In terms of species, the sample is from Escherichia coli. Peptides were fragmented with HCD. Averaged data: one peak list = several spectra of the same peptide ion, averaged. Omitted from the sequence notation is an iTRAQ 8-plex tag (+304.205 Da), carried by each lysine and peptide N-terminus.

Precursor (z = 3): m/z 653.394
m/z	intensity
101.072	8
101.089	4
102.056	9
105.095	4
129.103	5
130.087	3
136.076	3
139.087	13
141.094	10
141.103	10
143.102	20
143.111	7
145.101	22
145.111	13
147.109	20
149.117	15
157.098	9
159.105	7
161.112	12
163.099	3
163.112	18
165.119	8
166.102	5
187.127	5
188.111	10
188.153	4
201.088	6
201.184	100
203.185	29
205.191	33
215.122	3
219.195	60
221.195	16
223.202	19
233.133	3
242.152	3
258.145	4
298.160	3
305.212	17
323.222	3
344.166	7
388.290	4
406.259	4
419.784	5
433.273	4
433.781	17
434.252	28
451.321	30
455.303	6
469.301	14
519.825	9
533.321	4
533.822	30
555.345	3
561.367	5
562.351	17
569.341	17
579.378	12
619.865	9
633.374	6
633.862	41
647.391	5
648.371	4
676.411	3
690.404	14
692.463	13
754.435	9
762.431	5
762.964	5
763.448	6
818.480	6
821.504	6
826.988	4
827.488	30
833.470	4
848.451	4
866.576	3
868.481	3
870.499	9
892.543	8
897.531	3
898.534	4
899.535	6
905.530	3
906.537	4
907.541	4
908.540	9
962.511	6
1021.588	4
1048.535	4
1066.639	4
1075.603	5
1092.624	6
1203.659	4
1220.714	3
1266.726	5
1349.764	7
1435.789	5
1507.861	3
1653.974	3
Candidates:
  EKAEAELQK [high]
Intensity explained: 32% | Bonds covered: 8 of 8 | Taxon: Escherichia coli
Labelled peaks:
ion	m/z
y1	451.321
y2	579.378
y3	692.463
y4	821.504
y5	892.543
y6	1021.588
y7	1092.624
y8^2+	762.964
b1	434.252
b2^2+	433.781
b3^2+	469.301
b4	1066.639
b4^2+	533.822
b5^2+	569.341
b6	1266.726
b6^2+	633.862
b7^2+	690.404
b8	1507.861
b8^2+	754.435
y2-H2O	561.367
y2-NH3	562.351
y7-NH3	1075.603
a1	406.259
p-H2O^3+	647.391
imm(Q)	101.072
imm(E)	102.056
cleaved tag	305.212